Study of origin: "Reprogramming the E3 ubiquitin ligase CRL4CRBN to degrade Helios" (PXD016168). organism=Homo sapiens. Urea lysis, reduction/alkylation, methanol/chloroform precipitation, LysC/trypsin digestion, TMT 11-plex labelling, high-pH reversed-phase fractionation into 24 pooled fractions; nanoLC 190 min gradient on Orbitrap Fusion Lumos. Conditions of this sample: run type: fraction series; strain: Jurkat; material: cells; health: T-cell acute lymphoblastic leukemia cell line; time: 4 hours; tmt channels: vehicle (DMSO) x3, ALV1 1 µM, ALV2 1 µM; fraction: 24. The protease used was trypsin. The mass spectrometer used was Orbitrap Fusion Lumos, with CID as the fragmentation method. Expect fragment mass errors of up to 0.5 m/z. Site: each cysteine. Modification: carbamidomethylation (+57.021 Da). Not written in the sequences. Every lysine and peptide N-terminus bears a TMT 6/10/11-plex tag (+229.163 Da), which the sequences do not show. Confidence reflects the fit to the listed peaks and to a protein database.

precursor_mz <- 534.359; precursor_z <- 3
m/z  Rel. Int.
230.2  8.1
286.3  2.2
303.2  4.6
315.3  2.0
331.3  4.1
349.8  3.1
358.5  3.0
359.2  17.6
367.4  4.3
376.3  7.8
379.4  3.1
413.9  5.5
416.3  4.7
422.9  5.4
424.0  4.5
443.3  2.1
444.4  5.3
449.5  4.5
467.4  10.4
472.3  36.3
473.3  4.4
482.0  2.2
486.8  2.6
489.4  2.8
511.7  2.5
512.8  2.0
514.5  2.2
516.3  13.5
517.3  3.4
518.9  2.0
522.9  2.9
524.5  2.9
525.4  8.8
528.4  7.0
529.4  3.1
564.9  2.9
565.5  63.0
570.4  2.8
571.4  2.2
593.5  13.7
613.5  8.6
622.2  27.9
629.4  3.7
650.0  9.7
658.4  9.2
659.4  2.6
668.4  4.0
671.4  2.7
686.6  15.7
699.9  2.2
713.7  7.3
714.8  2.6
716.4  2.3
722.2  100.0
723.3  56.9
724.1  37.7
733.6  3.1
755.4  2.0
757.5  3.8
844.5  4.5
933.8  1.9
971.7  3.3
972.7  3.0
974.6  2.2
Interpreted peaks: 376.3 -> y1 +K; 733.6 -> y2 +K; 933.8 -> y4 +SI; 467.4 -> y4^2; 565.5 -> y6^2 +PV; 622.2 -> y7^2 +I; 359.2 -> b1 +E; 472.3 -> b2 +I; 668.4 -> b4 +PV; 755.4 -> b5 +S; 613.5 -> b7^2 +IK; 331.3 -> a1; 444.4 -> a2; 473.3 -> b2 M+1
Best candidate: EIPVSIKK
Match confidence: confident
Modifications: only the fixed ones; Calculated monoisotopic mass: 1600.0532 Da; Bonds covered: 6 of 7; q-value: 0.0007; Protein match: STE20-like serine/threonine-protein kinase (SLK, Q9H2G2); Position in protein: 685-692; Protein's organism: Homo sapiens; Stretches of unproven order: P3-V4